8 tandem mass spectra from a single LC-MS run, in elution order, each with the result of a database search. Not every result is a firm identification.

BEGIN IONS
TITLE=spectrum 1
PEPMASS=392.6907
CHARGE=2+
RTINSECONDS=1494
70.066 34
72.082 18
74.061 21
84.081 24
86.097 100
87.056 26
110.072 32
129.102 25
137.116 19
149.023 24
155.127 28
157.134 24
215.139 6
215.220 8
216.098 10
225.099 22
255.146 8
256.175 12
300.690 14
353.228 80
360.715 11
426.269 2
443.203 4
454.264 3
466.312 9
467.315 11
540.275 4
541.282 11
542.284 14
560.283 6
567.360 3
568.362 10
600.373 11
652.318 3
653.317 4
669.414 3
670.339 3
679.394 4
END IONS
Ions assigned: -
Candidates, best first: no confident match

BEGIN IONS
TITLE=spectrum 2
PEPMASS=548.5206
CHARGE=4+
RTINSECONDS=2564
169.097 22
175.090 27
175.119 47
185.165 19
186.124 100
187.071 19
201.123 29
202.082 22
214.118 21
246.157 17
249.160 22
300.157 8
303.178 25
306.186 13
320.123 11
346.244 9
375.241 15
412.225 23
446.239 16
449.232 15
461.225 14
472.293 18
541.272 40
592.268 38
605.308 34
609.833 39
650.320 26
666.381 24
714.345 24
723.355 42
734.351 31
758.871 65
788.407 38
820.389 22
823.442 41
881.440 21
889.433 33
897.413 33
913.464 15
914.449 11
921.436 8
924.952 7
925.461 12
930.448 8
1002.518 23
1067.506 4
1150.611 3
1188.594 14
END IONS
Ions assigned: 346.24 [y3], 609.83 [y10^2+], 788.41 [y13^2+], 881.44 [y15^2+], 924.95 [y16^2+], 214.12 [b2], 201.12 [y2-NH3], 186.12 [a2], 925.46 [y16^2+ 13C]
Candidates, best first:
1. NVESGEDELTSRLDHYKAK (strong, 90%)
Bond coverage: 6 of 18 | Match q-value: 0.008 | Order taken from the database: N1-V2, G5-E6, D7-L9, T10-Y16, K17-K19

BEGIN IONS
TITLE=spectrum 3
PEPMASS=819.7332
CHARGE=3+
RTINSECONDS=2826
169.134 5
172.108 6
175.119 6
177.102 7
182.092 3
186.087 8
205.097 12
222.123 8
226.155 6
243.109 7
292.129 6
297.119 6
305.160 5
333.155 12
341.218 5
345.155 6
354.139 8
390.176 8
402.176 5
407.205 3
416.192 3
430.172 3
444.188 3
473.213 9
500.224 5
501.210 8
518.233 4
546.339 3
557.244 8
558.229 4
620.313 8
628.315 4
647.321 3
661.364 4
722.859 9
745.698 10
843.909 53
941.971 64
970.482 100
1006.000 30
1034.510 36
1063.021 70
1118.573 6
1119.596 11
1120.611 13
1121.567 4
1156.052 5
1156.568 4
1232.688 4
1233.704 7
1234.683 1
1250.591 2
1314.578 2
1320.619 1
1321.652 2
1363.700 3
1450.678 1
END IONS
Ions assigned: 175.12 [y1], 620.31 [y6], 722.86 [y15^2+], 843.91 [y18^2+], 941.97 [y20^2+], 970.48 [y21^2+], 1006.00 [y22^2+], 1034.51 [y23^2+], 1063.02 [y24^2+], 205.10 [b2], 333.16 [b3], 390.18 [b4], 518.23 [b6], 430.17 [b5-NH3], 500.22 [b6-H2O], 501.21 [b6-NH3], 557.24 [b7-H2O], 558.23 [b7-NH3], 177.10 [a2], 305.16 [a3], 186.09 [int. GQ], 243.11 [int. GQG], 292.13 [int. AGY]
Candidates, best first:
1. FGQGGAGPVGGQGPR[Methyl]GMGPGTPAGYGR (strong, 90%)
Bond coverage: 10 of 26 | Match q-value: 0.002 | Order taken from the database: F1-G2, P8-V9, G10-Q12, G13-T21, P22-G26

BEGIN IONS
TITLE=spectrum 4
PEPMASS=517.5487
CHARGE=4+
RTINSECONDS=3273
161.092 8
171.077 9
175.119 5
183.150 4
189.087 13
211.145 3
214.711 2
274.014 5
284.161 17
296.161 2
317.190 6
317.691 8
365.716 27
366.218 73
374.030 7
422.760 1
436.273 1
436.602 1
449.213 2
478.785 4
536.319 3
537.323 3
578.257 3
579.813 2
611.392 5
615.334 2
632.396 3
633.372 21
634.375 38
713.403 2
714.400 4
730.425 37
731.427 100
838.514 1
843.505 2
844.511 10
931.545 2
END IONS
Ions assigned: -
Candidates, best first: no reliable match

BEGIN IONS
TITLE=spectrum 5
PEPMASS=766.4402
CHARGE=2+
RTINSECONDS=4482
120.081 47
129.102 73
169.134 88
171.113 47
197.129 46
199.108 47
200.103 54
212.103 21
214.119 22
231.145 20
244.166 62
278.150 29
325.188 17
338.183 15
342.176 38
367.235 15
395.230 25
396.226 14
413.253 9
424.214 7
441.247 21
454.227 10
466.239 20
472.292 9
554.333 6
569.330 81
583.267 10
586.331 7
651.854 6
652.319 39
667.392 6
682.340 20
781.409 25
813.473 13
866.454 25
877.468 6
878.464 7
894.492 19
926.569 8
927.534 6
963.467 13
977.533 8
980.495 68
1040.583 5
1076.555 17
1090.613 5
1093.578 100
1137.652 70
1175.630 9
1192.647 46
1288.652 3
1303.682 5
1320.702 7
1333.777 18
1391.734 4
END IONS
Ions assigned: -
Candidates, best first: no peptide assigned

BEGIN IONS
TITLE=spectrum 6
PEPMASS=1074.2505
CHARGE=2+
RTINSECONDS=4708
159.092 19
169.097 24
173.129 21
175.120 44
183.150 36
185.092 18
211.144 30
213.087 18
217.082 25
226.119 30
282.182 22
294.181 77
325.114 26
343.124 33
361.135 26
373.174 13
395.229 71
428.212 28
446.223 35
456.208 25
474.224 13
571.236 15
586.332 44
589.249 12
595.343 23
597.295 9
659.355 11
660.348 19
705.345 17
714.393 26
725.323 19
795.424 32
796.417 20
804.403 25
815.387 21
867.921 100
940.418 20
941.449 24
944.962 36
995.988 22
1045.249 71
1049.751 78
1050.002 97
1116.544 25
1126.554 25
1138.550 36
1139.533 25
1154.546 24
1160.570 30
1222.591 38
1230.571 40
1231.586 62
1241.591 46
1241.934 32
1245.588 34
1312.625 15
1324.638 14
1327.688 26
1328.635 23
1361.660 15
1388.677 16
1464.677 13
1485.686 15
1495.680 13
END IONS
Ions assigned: -
Candidates, best first: no reliable match

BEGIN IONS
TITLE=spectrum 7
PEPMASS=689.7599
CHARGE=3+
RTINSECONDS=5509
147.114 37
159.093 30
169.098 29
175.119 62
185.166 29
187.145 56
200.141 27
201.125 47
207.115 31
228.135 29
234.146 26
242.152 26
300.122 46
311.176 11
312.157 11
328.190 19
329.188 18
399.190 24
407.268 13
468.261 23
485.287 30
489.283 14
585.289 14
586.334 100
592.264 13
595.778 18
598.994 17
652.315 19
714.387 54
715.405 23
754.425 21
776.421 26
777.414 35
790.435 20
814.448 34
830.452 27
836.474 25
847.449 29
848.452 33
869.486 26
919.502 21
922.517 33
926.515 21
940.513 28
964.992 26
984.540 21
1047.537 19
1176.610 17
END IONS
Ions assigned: -
Candidates, best first: unidentified

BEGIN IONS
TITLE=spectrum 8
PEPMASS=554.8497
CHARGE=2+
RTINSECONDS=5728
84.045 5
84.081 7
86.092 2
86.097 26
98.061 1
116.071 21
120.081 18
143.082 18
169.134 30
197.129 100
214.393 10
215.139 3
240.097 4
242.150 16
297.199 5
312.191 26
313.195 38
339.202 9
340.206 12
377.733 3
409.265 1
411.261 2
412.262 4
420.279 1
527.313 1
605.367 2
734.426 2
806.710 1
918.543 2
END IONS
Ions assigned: -
Candidates, best first: no confident match

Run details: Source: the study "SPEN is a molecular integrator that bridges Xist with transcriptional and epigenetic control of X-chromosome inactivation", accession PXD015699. The sample under study is from Mus musculus. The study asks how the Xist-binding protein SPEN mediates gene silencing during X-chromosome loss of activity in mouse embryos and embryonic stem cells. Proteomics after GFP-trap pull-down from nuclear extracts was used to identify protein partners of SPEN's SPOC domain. Recorded for this sample: material: nuclear extract; extract: GFP-trap immunoprecipitate. The digestion used trypsin. Acquired on Q Exactive HF-X with HCD.